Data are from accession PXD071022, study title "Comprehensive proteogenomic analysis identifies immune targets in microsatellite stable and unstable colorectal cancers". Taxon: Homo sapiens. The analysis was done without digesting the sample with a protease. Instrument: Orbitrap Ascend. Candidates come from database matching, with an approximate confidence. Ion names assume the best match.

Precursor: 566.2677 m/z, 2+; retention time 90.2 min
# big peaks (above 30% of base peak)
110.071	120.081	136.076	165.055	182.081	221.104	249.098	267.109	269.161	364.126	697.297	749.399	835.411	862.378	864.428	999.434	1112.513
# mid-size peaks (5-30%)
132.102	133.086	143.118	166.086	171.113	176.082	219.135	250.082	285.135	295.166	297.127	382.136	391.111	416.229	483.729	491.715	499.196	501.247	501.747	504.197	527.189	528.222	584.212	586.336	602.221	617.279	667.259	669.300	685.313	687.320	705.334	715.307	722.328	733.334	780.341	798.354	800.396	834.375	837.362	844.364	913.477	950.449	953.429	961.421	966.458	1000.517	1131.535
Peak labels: 166.09 y1 | 297.13 y2 | 285.14 b2 | 528.22 b4 | 722.33 b6 | 835.41 b7 | 966.46 b8 | 483.73 b8^2+ | 1131.54 precursor | 110.07 immonium H | 120.08 immonium F
Best match: FHQDPPLMF 99%
PTMs: none
Formula: C54H74N12O13S
Error: -0.9 ppm
Bonds covered: 5 of 8
Protein: Beta-glucuronidase (GUSB, P08236)
Protein positions: 549-557
Precursor neutral mass: 1130.521 Da
Residues whose order the peaks leave open: F1-H2, Q3-D4
Further peaks fit a co-eluting peptide: EHDYGLFHL (2+, m/z 565.77): 132.10 y1 | 267.11 b2 | 269.16 y2 | 382.14 b3 | 416.23 y3 | 586.34 y5 | 602.22 b5 | 715.31 b6 | 749.40 y6 | 862.38 b7 | 864.43 y7 | 999.43 b8